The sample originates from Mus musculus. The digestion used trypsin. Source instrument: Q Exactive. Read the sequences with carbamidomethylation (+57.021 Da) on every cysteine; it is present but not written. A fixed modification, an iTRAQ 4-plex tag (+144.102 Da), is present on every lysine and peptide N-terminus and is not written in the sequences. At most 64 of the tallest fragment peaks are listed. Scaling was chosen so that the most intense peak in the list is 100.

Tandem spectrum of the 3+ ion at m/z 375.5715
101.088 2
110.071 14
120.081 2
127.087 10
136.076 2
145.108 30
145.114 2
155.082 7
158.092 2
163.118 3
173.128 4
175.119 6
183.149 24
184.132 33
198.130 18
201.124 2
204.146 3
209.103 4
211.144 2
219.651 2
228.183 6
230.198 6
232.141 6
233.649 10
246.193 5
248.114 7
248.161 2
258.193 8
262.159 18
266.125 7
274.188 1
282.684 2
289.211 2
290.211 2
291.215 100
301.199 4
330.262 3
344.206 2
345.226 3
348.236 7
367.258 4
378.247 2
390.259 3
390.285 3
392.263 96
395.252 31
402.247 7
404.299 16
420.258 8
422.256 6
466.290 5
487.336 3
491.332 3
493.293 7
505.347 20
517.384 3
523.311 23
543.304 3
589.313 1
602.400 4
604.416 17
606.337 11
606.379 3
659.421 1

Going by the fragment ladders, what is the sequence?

Converting the precursor at m/z 375.5715 (3+) to neutral mass gives 1123.693 Da.

y ions: C-terminus first, starting mass water plus a proton (19.018):
y1 291.215: +272.197 = K(+144.10)
y2 392.263: +101.048 = T
y3 505.347: +113.084 = L/I
y4 602.400: +97.053 = P
y5 659.421: +57.021 = G
Delta mass, final y ion to intact peptide (MH+): 465.28 = an unresolved gap

Starting from a proton (1.007), the b series reads from the N-terminus:
b1 258.193: +257.186 = L/I with the terminal +144.10
b2 395.252: +137.059 = H
b3 466.290: +71.038 = A
b4 523.311: +57.021 = G

The spectrum is assigned to IHAGPITK, calculated mass 1123.696 Da. Caveat: nothing in these steps tells L from I.

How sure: near certain
Peak labels:
- 110.071: imm. H
- 127.087: internal-GP-CO
- 145.108: whole tag
- 155.082: internal-GP
- 183.149: internal-PI-CO
- 198.130: b2++
- 209.103: internal-HA
- 211.144: internal-PI
- 230.198: a1
- 233.649: b3++
- 258.193: b1
- 262.159: b4++
- 266.125: internal-HAG
- 274.188: y1-NH3
- 291.215: y1
- 367.258: a2
- 392.263: y2
- 395.252: b2
- 466.290: b3
- 487.336: y3-H2O
- 505.347: y3
- 523.311: b4
- 602.400: y4
- 659.421: y5